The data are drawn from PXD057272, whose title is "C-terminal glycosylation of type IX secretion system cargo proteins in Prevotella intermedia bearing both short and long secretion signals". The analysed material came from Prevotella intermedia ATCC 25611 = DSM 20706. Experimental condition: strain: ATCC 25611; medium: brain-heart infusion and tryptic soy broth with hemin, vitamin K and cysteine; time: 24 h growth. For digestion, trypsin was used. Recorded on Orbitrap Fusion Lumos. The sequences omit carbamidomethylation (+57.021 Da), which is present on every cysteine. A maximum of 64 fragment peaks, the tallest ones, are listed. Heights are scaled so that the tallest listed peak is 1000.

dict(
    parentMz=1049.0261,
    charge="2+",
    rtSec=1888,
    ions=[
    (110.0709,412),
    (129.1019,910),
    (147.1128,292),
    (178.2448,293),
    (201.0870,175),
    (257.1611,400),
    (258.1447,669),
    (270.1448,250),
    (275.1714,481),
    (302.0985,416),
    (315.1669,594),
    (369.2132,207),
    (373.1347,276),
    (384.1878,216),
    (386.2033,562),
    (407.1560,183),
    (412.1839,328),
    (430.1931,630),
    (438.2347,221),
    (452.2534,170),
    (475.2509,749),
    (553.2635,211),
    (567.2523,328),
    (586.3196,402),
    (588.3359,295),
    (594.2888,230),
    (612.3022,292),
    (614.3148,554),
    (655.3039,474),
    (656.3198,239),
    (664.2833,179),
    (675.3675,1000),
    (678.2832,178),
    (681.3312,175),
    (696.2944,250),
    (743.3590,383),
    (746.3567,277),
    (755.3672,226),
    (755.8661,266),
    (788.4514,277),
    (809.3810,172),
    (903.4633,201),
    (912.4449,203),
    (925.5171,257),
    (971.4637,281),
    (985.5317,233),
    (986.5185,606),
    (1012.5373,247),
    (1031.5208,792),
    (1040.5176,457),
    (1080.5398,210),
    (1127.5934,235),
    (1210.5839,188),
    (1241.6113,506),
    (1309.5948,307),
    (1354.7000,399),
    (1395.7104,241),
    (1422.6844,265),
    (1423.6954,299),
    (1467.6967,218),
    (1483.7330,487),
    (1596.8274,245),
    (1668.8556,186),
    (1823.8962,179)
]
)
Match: KADDAIELDNSHISIAEQK
Match probability: 99%
Alternatives: none close
Molecular formula: C88H145N25O34
Calculated monoisotopic mass: 2096.0386 Da
Bond coverage: 15 of 18
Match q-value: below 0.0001
Source protein: Cytidylate kinase (cmk, A0A2M8TQ94)
Position in protein: 199-217
Measured neutral mass: 2096.038 Da
Stretches of unproven order: K1-D3, A16-E17
Fragment ions:
mz,ion
110.0709,imm. H
129.1019,y_1-H2O+
147.1128,y_1+
201.0870,internal-AE
257.1611,y_2-H2O+
258.1447,y_2-NH3+
275.1714,y_2+
302.0985,internal-ADD
315.1669,b_3+
373.1347,internal-ADDA
386.2033,y_3-H2O+
412.1839,b_4-H2O+
430.1931,b_4+
475.2509,y_4+
586.3196,a_6+
588.3359,y_5+
612.3022,y_11-H2O++
614.3148,b_6+
655.3039,b_12++
675.3675,y_6+
743.3590,b_7+
746.3567,b_14-H2O++
755.3672,b_14++
755.8661,b_14++ iso1
788.4514,y_7+
925.5171,y_8+
971.4637,b_9+
1012.5373,y_9+
1040.5176,precursor-NH3++
1241.6113,y_11+
1309.5948,b_12+
1354.7000,y_12+
1422.6844,b_13+
1423.6954,b_13+ iso1
1483.7330,y_13+
1596.8274,y_14+